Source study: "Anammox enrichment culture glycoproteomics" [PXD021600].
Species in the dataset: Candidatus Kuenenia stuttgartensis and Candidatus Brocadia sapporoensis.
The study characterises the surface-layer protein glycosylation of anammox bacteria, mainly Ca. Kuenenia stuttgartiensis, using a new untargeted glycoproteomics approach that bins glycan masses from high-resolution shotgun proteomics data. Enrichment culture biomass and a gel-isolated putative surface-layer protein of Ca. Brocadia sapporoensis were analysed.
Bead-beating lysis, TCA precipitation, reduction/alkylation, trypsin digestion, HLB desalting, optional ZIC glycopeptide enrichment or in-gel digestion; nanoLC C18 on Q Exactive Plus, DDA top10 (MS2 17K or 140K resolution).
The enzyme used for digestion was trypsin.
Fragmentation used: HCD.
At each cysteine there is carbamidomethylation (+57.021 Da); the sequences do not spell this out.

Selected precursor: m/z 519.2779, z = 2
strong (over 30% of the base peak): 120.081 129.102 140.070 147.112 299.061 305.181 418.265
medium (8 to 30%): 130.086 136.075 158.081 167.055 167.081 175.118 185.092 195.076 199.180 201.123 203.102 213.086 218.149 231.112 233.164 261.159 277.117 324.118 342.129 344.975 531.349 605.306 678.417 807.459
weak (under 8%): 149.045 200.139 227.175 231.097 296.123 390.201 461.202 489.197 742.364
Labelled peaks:
- Imm-F, 120.081
- y1-H2O, 129.102
- y1-NH3, 130.086
- y1, 147.112
- internal-LI-CO, 199.180
- y2-H2O, 200.139
- y2-NH3, 201.123
- a2, 203.102
- b2-H2O, 213.086
- y2, 218.149
- internal-LI, 227.175
- b2, 231.097
- internal-FL-CO, 233.164
- internal-FL, 261.159
- internal-EF, 277.117
- y3, 305.181
- b3-H2O, 342.129
- internal-EFL, 390.201
- y4, 418.265
- b4-H2O, 489.197
- y5, 531.349
- y6, 678.417
- y7, 807.459
Rank 1: ETEFLISAK
Estimated confidence: confident, 99%
PTMs: none; Calculated mass: 1036.5441 Da; Precursor error: -2.7 ppm; Explained intensity: 68%; Bonds covered: 7 of 8; Residues whose order the peaks leave open: E1-T2